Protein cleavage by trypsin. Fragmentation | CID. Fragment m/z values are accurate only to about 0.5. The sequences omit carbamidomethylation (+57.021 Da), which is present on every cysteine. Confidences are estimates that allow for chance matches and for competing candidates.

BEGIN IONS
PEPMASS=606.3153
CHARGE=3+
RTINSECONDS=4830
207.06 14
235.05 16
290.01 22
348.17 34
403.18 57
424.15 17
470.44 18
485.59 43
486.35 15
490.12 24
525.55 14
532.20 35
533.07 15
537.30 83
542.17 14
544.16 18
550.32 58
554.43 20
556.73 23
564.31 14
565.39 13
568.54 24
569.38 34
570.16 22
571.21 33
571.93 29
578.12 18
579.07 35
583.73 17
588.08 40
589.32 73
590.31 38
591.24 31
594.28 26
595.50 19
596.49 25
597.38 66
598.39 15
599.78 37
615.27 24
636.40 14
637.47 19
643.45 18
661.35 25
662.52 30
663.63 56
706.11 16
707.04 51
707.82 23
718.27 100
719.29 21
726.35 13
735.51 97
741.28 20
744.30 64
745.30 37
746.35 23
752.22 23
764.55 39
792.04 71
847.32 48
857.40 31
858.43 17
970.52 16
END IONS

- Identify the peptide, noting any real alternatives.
  #1 AYLPVAELLEGEEIDR (confidence 99%)

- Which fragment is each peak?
  207.06 a2 | 235.05 b2 | 290.01 y2 | 348.17 b3 | 403.18 y3 | 424.15 y7^2 | 485.59 b9^2 | 532.20 y4 | 533.07 y4 isotope | 537.30 y9^2 | 544.16 b5 | 550.32 b10^2 | 579.07 b11^2 | 615.27 b6 | 637.47 y11^2 | 643.45 b12^2 | 661.35 y5 | 718.27 y6 | 719.29 y6 isotope | 726.35 b7-H2O or y13-H2O^2 | 735.51 y13^2 | 744.30 b7 | 745.30 b7 isotope | 764.55 b14^2 | 792.04 y14^2 | 847.32 y7 | 857.40 b8 | 858.43 b8 isotope | 970.52 b9

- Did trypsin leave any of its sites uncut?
  Missed cleavages: none.

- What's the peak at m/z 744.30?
  m/z 744.30 is labelled b7, which refers to the first 7 residues (AYLPVAE), charge 1+.